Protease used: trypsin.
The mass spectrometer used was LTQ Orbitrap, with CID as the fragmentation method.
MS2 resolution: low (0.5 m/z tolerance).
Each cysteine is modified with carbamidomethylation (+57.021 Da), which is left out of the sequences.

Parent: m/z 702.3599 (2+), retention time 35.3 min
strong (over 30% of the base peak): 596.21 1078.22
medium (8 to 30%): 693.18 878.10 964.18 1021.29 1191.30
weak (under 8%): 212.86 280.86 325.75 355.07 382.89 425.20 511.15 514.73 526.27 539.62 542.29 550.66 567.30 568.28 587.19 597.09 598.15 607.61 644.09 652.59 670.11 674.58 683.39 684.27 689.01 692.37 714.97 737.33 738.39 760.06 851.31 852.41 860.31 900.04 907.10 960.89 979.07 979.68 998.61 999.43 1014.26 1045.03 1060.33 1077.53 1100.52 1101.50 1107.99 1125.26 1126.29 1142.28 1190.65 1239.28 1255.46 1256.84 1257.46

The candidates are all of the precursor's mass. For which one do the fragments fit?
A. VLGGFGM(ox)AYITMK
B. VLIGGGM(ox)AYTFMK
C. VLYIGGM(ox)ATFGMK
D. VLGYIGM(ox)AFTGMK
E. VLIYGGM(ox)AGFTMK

(B)
The b and y ion matches total 9 for A, 22 for B, 7 for C, 7 for D and 11 for E.

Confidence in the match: 99%
Peak labels: 212.86 = b2, 382.89 = b4, 425.20 = y3, 526.27 = y4, 539.62 = y10 2+, 596.21 = y11 2+, 644.09 = b7, 652.59 = y12 2+, 689.01 = y5, 693.18 = parent-H2O 2+, 714.97 = b8, 760.06 = y6, 860.31 = b9-H2O, 878.10 = b9, 907.10 = y7, 964.18 = y8, 979.07 = b10, 1021.29 = y9, 1078.22 = y10, 1126.29 = b11, 1191.30 = y11, 1257.46 = b12